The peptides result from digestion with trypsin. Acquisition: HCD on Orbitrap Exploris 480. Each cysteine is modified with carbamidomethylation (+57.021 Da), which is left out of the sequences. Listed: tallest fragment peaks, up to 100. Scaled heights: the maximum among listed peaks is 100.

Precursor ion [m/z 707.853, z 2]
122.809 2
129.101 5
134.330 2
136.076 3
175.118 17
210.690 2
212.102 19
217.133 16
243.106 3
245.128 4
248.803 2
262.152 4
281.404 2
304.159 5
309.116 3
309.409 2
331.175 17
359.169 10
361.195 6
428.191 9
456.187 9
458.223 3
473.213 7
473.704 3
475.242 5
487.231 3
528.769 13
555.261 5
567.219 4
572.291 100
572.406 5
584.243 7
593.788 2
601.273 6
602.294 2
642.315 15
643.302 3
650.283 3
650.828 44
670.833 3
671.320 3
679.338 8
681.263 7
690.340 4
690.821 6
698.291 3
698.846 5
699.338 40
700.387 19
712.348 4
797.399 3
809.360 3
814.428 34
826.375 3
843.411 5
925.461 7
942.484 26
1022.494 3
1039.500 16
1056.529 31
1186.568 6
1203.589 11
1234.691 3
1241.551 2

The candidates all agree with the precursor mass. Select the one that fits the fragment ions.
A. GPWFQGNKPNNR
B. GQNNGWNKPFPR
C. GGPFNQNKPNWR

Answer: C
Count the b and y ions that match: 3 for A, 2 for B and 17 for C.

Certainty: 99%
Assigned peaks: 175.12 (y(1)), 212.10 (b(3)), 217.13 (int. PF-CO), 243.11 (int. NQ), 245.13 (int. PF), 331.18 (a(4)), 359.17 (b(4)), 361.20 (y(2)), 456.19 (b(5)-NH3), 473.21 (b(5)), 475.24 (y(3)), 487.23 (int. PFNQ), 528.77 (y(8)++), 555.26 (y(4)-NH3), 572.29 (y(4)), 584.24 (b(6)-NH3), 593.79 (y(9)-NH3++), 601.27 (b(6)), 642.32 (y(10)-NH3++), 650.83 (y(10)++), 670.83 (y(11)-NH3++), 679.34 (y(11)++), 698.29 (b(7)-NH3), 698.85 (precursor-H2O++), 699.34 (precursor-NH3++), 700.39 (y(5)), 797.40 (y(6)-NH3), 814.43 (y(6)), 826.38 (b(8)-NH3), 843.41 (b(8)), 925.46 (y(7)-NH3), 942.48 (y(7)), 1039.50 (y(8)-NH3), 1056.53 (y(8)), 1186.57 (y(9)-NH3), 1203.59 (y(9))